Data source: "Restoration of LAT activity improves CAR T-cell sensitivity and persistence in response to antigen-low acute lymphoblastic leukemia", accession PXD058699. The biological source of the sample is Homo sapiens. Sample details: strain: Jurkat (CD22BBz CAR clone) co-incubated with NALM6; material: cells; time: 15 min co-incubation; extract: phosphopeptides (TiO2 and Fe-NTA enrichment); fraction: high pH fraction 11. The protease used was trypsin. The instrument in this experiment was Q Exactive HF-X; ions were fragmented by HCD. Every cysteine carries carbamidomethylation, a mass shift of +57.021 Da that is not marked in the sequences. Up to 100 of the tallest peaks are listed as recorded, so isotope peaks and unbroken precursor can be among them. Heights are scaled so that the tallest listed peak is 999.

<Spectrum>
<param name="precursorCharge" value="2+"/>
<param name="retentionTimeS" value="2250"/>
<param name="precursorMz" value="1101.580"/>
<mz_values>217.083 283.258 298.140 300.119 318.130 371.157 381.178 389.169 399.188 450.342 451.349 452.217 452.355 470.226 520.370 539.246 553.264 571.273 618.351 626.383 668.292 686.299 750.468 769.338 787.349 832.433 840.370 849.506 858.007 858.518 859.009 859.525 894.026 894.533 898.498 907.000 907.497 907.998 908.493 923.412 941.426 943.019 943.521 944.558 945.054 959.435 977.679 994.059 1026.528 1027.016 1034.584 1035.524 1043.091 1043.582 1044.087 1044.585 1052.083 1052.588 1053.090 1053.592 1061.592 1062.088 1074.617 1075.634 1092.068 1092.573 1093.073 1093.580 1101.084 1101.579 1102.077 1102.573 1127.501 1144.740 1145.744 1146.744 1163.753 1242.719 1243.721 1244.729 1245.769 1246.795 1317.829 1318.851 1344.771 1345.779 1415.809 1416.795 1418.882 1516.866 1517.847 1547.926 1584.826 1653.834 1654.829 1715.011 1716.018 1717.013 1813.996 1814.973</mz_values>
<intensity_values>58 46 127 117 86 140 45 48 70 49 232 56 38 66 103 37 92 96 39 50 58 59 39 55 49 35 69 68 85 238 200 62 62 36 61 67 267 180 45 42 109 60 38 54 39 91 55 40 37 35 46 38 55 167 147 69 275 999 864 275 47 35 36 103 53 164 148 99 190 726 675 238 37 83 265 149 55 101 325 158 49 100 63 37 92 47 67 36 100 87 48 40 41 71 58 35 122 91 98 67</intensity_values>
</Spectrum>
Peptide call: SETAPAETATPAPVEK[+4.0251]S[+79.9663]PAK[+4.0251]K[+4.0251]
Match probability: 99%
Modifications: a SILAC label on K16, phosphorylation on S17, a SILAC label on K20 and a SILAC label on K21; Intensity explained: 78%; Backbone bonds with an ion: 12 of 20; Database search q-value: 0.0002; Protein: Histone H1.5 (H1-5, P16401); Location: 2-22; Protein's organism: Homo sapiens; Precursor neutral mass: 2201.145 Da
Explained peaks: 217.083 is b2; 283.258 is y2; 298.140 is internal-PAE; 300.119 is b3-H2O; 318.130 is b3; 371.157 is b4-H2O; 389.169 is b4; 399.188 is internal-ETAP; 451.349 is y4; 452.355 is y4 iso1; 470.226 is internal-PAETA; 520.370 is y5-H3PO4; 539.246 is b6-H2O; 571.273 is internal-PAETAT; 618.351 is y5; 626.383 is internal-PAPVEK[+4.0251]; 668.292 is b7-H2O; 686.299 is b7; 750.468 is y6; 769.338 is b8-H2O; 787.349 is b8; 840.370 is b9-H2O; 858.518 is y17-H3PO4++; 894.026 is y18-H3PO4++; 894.533 is y18-H3PO4++ iso1; 898.498 is y17-H2O++; 907.497 is y17++; 907.998 is y17++ iso1; 908.493 is y17++ iso2; 941.426 is b10-H2O; 943.019 is y18++; 943.521 is y18++ iso1; 944.558 is y19-H3PO4++; 945.054 is y19-H3PO4++ iso1; 959.435 is b10; 1052.588 is precursor-H3PO4++; 1053.090 is precursor-H3PO4++ iso1; 1053.592 is precursor-H3PO4++ iso2; 1075.634 is y9; 1092.573 is precursor-H2O++; 1093.073 is precursor-H2O++ iso1; 1093.580 is precursor-H2O++ iso2; 1101.579 is precursor++; 1102.077 is precursor++ iso1; 1102.573 is precursor++ iso2; 1145.744 is y11-H3PO4; 1146.744 is y11-H3PO4 iso1; 1243.721 is y11; 1244.729 is y11 iso1; 1246.795 is y12-H3PO4; 1317.829 is y13-H3PO4; 1344.771 is y12; 1345.779 is y12 iso1; 1415.809 is y13; 1418.882 is y14-H3PO4; 1516.866 is y14; 1547.926 is y15-H3PO4; 1584.826 is b16; 1653.834 is b17-H3PO4; 1654.829 is b17-H3PO4 iso1; 1716.018 is y17-H3PO4; 1717.013 is y17-H3PO4 iso1; 1813.996 is y17